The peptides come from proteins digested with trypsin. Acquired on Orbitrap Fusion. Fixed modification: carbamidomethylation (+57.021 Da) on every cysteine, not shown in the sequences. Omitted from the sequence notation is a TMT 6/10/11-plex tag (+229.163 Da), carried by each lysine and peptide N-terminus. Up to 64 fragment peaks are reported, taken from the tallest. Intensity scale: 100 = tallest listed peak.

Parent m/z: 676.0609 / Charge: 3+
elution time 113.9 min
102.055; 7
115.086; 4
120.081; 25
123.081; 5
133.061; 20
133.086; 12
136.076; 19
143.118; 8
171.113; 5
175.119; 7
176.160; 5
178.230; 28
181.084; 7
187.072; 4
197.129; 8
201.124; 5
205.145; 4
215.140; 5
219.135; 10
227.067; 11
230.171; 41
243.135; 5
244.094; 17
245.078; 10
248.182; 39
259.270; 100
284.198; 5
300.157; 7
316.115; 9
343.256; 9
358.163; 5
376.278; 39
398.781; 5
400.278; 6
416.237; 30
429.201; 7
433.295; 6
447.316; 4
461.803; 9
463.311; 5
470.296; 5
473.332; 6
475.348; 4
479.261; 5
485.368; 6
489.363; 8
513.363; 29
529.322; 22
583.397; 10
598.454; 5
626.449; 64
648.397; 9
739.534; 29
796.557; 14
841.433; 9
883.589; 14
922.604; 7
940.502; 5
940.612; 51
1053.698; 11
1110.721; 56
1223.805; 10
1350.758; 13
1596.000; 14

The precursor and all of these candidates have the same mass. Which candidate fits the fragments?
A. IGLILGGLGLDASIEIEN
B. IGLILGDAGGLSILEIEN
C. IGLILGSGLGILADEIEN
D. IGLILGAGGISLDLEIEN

C, that is, IGLILGSGLGILADEIEN.

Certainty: 99%
Fragment annotation:
m/z 102.055: E immonium
m/z 133.061: y1
m/z 230.171: whole tag
m/z 244.094: y2-H2O
m/z 245.078: y2-NH3
m/z 284.198: internal-GLI
m/z 300.157: internal-LAD
m/z 316.115: internal-ADE
m/z 343.256: b1
m/z 358.163: y3-NH3
m/z 400.278: b2
m/z 429.201: internal-LADE
m/z 485.368: a3
m/z 513.363: b3
m/z 598.454: a4
m/z 626.449: b4
m/z 739.534: b5
m/z 796.557: b6
m/z 883.589: b7
m/z 922.604: b8-H2O
m/z 940.612: b8
m/z 1053.698: b9
m/z 1110.721: b10
m/z 1223.805: b11